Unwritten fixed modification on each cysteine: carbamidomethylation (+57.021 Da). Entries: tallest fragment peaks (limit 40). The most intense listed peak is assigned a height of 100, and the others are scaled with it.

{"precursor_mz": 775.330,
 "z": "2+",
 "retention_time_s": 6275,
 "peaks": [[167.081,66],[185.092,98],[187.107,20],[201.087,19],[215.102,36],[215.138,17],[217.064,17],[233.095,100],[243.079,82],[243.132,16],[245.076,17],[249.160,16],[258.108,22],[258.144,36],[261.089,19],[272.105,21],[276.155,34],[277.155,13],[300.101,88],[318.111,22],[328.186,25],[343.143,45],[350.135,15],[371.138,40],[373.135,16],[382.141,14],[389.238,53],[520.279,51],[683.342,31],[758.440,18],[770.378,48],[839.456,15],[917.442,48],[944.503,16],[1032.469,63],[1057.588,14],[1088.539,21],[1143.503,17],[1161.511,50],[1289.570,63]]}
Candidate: EMGAEDFSYMLEK
Posterior probability: 99%
Share of listed intensity explained: 69%
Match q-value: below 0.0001
Protein match: Amidohydrolase family protein (SPO2468, Q5LQM0)
Residues: 329-341
Measured neutral mass: 1548.645 Da
Fragment ions: 201.087 -> internal AE; 215.138 -> internal LE-CO; 233.095 -> a2; 243.079 -> b2-H2O; 243.132 -> internal LE; 245.076 -> internal ED; 258.108 -> internal GAE; 258.144 -> y2-H2O; 261.089 -> b2; 276.155 -> y2; 300.101 -> b3-H2O; 318.111 -> b3; 350.135 -> internal DFS; 371.138 -> b4-H2O; 373.135 -> internal GAED; 382.141 -> internal SYM; 389.238 -> y3; 520.279 -> y4; 683.342 -> y5; 770.378 -> y6; 917.442 -> y7; 1032.469 -> y8; 1143.503 -> y9-H2O; 1161.511 -> y9; 1289.570 -> y11

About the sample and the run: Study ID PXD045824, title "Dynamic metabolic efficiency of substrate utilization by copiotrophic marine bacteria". Species in the dataset: Alteromonas macleodii and Ruegeria pomeroyi DSS-3. Sample details: strain: DSS-3; material: cells; medium: acetate. Digest: trypsin. Mass spectrometer: Orbitrap Fusion.